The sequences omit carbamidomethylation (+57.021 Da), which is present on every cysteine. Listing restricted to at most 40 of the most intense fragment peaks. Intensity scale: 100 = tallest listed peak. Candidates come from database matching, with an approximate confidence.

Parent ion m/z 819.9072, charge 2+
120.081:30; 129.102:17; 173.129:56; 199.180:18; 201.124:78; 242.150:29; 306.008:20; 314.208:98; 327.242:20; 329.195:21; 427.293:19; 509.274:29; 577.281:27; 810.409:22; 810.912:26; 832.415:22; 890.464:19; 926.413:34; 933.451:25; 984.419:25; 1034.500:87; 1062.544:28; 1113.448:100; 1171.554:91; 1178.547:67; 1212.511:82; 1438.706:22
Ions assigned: 509.274 (y5), 984.419 (y9), 1113.448 (y10 +E), 1212.511 (y11 +V), 1438.706 (y13 +LL), 201.124 (b2 +SL), 314.208 (b3 +L), 427.293 (b4 +L), 129.102 (y1-H2O), 173.129 (a2), 810.912 (prec-H2O(2+)), 120.081 (F immonium)
Peptide call: SLLLVEDCAEGFGTK (0.90)
Formula: C71H115N17O25S; Mass error: +1.7 ppm; Matched intensity: 52%; Cleavages seen: 6 of 14; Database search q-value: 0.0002; Protein match: GDP-perosamine synthase (BruAb1_0544, Q57EK4); Protein's organism: Brucella abortus

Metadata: organism=Brucella abortus. Proteins were subjected to digestion with trypsin. Data acquired on Q Exactive.